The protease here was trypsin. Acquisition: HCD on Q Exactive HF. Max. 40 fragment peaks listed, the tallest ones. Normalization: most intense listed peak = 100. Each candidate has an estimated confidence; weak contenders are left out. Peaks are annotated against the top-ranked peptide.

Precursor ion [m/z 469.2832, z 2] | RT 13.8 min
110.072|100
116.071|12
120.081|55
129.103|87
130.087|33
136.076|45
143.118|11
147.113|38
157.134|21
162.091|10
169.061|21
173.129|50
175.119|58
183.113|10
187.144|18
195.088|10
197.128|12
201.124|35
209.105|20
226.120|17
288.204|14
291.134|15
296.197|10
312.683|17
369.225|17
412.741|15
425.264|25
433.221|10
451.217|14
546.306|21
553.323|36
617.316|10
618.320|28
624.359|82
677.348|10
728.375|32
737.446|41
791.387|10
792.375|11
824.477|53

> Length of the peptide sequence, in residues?
Peptide length = 8 residues.

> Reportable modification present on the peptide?
No, none to report.

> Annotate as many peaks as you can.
[(110.07, "imm(H)"), (173.13, "a2"), (175.12, "y1"), (183.11, "b2-H2O"), (201.12, "b2"), (288.20, "y2"), (296.20, "b3-H2O"), (312.68, "y5(2+)"), (369.23, "y6(2+)"), (412.74, "y7(2+)"), (425.26, "y3"), (553.32, "y4"), (624.36, "y5"), (737.45, "y6"), (824.48, "y7")]

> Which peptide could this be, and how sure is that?
LSLAQHLR (99%)

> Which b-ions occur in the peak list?
b2.

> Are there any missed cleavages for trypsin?
No.